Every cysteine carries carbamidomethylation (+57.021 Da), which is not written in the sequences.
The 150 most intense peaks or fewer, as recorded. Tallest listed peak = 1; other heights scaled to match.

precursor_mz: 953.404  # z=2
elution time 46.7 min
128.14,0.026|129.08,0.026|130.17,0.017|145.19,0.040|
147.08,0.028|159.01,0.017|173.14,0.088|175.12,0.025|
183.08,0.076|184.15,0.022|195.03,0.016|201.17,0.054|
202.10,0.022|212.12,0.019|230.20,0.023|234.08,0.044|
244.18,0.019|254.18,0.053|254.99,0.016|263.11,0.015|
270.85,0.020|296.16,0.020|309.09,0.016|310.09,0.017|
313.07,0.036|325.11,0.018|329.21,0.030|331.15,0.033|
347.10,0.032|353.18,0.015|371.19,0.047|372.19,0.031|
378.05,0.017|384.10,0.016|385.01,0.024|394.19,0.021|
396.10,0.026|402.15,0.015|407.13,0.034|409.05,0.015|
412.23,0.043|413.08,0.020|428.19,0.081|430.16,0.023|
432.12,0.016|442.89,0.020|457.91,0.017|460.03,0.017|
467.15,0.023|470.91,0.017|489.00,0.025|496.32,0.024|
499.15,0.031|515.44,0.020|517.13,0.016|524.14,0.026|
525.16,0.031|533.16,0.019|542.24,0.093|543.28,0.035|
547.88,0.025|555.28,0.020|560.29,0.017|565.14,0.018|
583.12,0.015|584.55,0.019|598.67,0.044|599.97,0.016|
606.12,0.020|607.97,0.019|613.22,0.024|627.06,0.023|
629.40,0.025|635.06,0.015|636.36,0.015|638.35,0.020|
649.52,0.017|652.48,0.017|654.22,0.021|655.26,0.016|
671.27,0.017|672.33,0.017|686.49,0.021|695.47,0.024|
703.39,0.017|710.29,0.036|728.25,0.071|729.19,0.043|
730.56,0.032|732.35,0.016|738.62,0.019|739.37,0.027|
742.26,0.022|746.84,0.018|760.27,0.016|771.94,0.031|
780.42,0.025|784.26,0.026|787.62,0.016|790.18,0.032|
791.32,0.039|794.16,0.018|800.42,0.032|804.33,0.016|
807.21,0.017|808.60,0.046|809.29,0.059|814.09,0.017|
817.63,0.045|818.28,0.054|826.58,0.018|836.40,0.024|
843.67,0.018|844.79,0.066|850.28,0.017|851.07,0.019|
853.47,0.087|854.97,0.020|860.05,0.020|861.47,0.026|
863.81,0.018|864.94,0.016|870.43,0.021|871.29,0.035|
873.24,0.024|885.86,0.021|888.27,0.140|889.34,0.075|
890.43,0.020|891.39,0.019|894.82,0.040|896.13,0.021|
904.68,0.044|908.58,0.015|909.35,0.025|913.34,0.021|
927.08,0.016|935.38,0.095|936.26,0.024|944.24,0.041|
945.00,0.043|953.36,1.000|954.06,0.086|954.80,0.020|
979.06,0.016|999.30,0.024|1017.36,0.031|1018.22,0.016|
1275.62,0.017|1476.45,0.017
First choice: VTAGTSNEEECWNGHSK
Confidence in the match: near certain
Modifications: only the fixed ones
Molecular formula: C77H116N24O31S
Theoretical neutral mass: 1904.7959 Da
Share of listed intensity explained: 27%
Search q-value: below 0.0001
Taxon: Mus musculus
Observed mass: 1904.793 Da
Order taken from the database: V1-T2, S6-N7
Matched peaks: 147.08 y1; 234.08 y2; 371.19 y3; 428.19 y4; 542.24 y5; 728.25 y6; 888.27 y7; 1017.36 y8; 1275.62 y10; 638.35 y10^2+; 1476.45 y12; 818.28 y14^2+; 853.47 y15^2+; 201.17 b2; 329.21 b4; 430.16 b5; 760.27 b8; 129.08 y1-H2O; 353.18 y3-H2O; 525.16 y5-NH3; 710.29 y6-H2O; 183.08 b2-H2O; 254.18 b3-H2O; 412.23 b5-H2O; 499.15 b6-H2O; 613.22 b7-H2O; 742.26 b8-H2O; 173.14 a2; 244.18 a3; 159.01 Imm-W; 543.28 y5 13C; 729.19 y6 13C; 1018.22 y8 13C

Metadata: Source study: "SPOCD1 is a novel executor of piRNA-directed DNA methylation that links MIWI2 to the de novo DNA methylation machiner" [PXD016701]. Taxonomy: Mus musculus. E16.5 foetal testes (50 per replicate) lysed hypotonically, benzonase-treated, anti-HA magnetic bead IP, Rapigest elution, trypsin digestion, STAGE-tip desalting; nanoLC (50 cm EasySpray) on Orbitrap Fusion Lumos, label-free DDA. Recorded for this sample: material: foetal testis; time: embryonic day 16.5; genotype: Spocd1 HA-tagged (Spocd1HA/+); treatment: benzonase; extract: anti-HA immunoprecipitation. The protease used was trypsin. Spectra from Orbitrap Fusion Lumos, fragmentation method HCD. Expect fragment mass errors of up to 0.5 m/z.